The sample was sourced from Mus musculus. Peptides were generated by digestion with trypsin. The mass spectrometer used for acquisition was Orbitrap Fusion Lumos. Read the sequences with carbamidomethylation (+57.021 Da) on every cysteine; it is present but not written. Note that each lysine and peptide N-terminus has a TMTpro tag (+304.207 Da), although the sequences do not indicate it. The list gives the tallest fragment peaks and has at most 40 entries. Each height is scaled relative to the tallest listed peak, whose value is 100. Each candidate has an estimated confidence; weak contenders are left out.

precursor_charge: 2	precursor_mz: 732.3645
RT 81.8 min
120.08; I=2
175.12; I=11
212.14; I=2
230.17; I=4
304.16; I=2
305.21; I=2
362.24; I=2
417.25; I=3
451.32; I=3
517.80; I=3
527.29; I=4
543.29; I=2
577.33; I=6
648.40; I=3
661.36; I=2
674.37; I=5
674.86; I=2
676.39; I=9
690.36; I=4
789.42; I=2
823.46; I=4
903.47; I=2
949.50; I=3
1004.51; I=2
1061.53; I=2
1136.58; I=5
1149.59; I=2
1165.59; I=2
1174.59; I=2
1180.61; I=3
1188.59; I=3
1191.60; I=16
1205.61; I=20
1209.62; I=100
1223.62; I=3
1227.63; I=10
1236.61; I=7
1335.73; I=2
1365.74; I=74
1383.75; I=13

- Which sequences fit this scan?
  GTNVFGS[Phospho]LER [secure]

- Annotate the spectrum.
  175.12 is y1, 676.39 is b4, 577.33 is b3, 823.46 is b5, 690.36 is y6-H3PO4, 417.25 is y3, 648.40 is a4, 949.50 is b7-H3PO4, 120.08 is Imm-F, 543.29 is y5-H3PO4, 305.21 is tag ion, 362.24 is b1, 903.47 is y8-H3PO4, 789.42 is y7-H3PO4, 1004.51 is y9-H3PO4, 304.16 is y2